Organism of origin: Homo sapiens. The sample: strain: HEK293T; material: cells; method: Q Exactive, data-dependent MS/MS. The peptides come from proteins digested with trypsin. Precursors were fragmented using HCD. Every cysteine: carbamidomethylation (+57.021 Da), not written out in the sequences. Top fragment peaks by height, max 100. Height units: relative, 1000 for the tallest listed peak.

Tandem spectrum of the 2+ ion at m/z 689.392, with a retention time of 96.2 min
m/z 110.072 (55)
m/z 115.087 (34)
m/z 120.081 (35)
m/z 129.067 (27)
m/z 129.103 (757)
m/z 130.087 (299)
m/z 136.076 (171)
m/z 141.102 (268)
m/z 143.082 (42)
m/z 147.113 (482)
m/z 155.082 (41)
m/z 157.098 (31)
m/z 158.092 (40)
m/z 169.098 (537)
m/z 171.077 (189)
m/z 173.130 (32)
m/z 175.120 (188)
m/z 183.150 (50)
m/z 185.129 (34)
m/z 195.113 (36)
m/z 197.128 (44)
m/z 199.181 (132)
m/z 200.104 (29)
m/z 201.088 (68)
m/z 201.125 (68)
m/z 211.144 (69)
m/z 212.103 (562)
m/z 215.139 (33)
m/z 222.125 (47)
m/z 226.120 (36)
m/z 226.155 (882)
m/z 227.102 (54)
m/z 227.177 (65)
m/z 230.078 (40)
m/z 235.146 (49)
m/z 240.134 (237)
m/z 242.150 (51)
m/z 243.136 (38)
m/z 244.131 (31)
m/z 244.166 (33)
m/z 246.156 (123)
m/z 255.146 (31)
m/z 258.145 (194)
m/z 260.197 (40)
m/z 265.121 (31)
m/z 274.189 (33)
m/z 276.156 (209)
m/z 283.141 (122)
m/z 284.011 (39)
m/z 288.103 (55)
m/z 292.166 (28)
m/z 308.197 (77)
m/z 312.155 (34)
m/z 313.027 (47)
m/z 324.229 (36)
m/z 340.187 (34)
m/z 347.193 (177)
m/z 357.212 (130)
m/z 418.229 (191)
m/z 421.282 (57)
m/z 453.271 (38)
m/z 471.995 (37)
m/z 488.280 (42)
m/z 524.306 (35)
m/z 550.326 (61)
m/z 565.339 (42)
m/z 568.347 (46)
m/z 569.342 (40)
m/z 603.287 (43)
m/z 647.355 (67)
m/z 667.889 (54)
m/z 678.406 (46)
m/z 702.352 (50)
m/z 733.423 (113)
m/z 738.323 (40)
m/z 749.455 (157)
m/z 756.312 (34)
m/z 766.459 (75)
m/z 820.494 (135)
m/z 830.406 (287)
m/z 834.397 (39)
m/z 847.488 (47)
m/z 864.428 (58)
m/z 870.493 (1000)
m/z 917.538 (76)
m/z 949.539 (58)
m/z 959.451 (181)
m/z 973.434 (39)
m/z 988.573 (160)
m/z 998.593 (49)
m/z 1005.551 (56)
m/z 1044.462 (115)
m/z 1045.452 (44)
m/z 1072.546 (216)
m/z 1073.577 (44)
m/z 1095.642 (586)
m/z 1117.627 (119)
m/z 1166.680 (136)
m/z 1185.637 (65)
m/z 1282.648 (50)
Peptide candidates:
1. [Carbamyl]-APAPKPELIAAEK, very strong
Modified residues: carbamylation on the N-terminus
Monoisotopic mass: 1376.7664 Da
Intensity explained: 41%
Cleavages seen: 8 of 12
Measured neutral mass: 1376.769 Da
Stretches of unproven order: A1-P2, P6-I9
Peak assignments:
y1-H2O: 129.103
y1-NH3: 130.087
y1: 147.113
b2: 212.103
a3: 255.146
y2-H2O: 258.145
y2: 276.156
b3: 283.141
int. PEL: 340.187
y3: 347.193
y4: 418.229
int. PELI: 453.271
int. PELIA: 524.306
int. PKPEL: 565.339
y8: 870.493
y9: 998.593
y10: 1095.642
y11: 1166.680
Probable second peptide in the scan: PPILEGAVGGNEAR/2 at m/z 690.37, with y1 175.120, b2 195.113, y2 246.156, b3 308.197, b4 421.282, b5 550.326, y6 603.287, y7 702.352, y10 959.451, y11 1072.546